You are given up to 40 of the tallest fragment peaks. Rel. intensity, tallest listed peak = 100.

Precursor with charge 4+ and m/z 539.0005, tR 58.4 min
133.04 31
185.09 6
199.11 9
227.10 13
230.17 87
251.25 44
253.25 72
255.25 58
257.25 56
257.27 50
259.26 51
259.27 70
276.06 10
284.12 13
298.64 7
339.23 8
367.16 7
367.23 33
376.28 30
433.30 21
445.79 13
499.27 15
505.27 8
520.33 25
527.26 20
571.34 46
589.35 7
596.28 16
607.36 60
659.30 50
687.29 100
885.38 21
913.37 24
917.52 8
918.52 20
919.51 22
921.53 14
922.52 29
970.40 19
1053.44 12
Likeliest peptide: (tmt)-HC(cam)C(cam)PEGTTC(cam)DVSSGK(tmt) 99%
Formula: C80[13C]8H143N23[15N]2O31S3
Precursor mass error: -1.1 ppm
Neutral mass: 2151.973 Da
Stretches of unproven order: P4-G6, T7-V11
Ions assigned:
376.28  y1
433.30  y2
520.33  y3
607.36  y4
367.23  b1
527.26  b2
687.29  b3
970.40  b6
589.35  y4-H2O
1053.44  b7-H2O
339.23  a1
499.27  a2
659.30  a3
284.12  int PEG
133.04  imm(C(cam))
230.17  cleaved tag

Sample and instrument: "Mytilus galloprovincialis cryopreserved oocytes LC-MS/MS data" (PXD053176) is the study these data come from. The sample originates from Mytilus galloprovincialis. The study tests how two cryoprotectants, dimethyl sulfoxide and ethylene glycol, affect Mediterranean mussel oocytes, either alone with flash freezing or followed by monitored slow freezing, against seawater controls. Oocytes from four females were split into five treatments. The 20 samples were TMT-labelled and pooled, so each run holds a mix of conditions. Digestion was done with trypsin. The experiment used LTQ Orbitrap Elite as its mass spectrometer.